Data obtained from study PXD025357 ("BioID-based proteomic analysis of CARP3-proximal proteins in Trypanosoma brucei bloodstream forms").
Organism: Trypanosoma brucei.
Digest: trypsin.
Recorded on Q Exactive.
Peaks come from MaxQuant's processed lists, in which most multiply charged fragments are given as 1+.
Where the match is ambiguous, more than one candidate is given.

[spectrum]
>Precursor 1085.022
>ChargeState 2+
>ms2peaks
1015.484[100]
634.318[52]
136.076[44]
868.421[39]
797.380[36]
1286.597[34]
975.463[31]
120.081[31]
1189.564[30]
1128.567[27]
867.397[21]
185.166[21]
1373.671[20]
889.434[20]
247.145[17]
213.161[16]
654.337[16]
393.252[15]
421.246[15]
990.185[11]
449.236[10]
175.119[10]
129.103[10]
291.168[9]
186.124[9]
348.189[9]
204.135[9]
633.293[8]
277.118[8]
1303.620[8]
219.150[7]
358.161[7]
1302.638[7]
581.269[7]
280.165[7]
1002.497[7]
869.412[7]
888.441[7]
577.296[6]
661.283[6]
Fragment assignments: {"975.463": "y8", "120.081": "Imm-F", "1189.564": "y10", "867.397": "b8", "1373.671": "y12", "654.337": "y5", "393.252": "a4", "421.246": "b4", "175.119": "y1", "1302.638": "y11", "581.269": "b5", "280.165": "a3", "888.441": "y7"}
Putative peptide: [Gln->pyro-Glu]-QPVIC[Carbamidomethyl]SQAIDVSSFGFFQR
Confidence: near certain, 99%
Elemental formula: C98H145N25O29S
Bonds covered: 9 of 18
From protein: Vesicle-associated membrane protein, putative (Tb09.211.4610, Q38D47)
Position in protein: 19-37
Species: Trypanosoma brucei
Neutral mass: 2168.029 Da
Order taken from the database: Q1-I4, S6-Q7, D10-V11, S13-F14, G15-Q18